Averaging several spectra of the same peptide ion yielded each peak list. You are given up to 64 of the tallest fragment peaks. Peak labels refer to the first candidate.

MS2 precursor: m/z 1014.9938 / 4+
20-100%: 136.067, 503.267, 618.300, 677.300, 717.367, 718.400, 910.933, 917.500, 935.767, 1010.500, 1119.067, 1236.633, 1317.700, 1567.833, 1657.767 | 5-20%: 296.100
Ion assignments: 618.300 is y5, 717.367 is y6, 917.500 is y8, 1317.700 is y12, 1567.833 is y14, 1119.067 is y20++, 677.300 is b6, 1657.767 is b14, 1010.500 is prec-H2O++++
Peptide call: LYPSESYLQNYEVAYPDC[+57.0215]SPIHLISEASLVDLNTR
Match probability: 60%

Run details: The sample was prepared from Rattus norvegicus. Fragmentation: CID.